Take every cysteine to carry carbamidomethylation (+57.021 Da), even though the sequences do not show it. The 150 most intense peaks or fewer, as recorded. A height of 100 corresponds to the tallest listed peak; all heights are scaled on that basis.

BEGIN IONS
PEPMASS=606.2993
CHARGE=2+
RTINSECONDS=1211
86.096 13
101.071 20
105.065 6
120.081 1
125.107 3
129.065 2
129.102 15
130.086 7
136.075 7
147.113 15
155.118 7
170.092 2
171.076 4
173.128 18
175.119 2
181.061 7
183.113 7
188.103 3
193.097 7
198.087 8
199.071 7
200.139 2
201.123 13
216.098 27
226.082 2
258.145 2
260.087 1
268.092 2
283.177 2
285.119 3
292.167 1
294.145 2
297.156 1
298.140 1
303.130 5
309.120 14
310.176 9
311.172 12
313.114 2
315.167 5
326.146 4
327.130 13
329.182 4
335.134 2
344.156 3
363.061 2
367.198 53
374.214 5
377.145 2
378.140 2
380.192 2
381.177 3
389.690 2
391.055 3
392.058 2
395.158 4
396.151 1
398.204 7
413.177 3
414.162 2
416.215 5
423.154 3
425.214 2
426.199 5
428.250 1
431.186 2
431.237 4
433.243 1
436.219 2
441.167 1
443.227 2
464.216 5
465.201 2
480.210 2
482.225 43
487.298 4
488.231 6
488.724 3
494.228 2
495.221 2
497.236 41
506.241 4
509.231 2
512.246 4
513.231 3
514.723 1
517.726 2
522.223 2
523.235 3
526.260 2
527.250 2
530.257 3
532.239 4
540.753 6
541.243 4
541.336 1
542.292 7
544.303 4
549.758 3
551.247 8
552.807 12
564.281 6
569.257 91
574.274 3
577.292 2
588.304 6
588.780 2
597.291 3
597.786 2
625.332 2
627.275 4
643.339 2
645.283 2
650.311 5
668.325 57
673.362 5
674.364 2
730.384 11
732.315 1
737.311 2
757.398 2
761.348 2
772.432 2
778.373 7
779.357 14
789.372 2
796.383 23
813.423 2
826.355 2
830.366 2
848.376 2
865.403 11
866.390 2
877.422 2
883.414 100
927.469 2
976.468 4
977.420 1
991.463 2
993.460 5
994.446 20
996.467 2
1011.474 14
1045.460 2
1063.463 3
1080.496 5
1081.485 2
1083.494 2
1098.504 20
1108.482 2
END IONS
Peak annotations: 147.11 = y1 +K | 433.24 = y4 +SQA | 216.10 = b2 +QS | 303.13 = b3 +S | 779.36 = b7 | 866.39 = b8 +S | 994.45 = b9 +Q | 129.10 = y1-18 | 130.09 = y1-17 | 200.14 = y2-18 | 201.12 = y2-17 | 329.18 = y3-17 | 416.22 = y4-17 | 198.09 = b2-18 | 199.07 = b2-17 | 285.12 = b3-18 | 761.35 = b7-18 | 848.38 = b8-18 | 977.42 = b9-17 | 101.07 = a1 | 188.10 = a2 | 597.29 = p-18^2+ | 86.10 = immonium L/I | 120.08 = immonium F
Rank 1: QSSDFLTSQAK [probable, 95%]
Modified residues: none | Theoretical neutral mass: 1210.5830 Da | Intensity explained: 18% | Neutral mass: 1210.584 Da | Order taken from the database: Q1-S2, D4-T7

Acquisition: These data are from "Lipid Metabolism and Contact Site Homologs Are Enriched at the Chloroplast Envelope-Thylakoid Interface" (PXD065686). Sample organism: Lathyrus oleraceus. The sample: material: chloroplast membrane fraction; extract: sucrose gradient membrane fraction, in-gel tryptic digest. Enzymatic digestion was performed using trypsin. Acquisition instrument: Orbitrap Eclipse.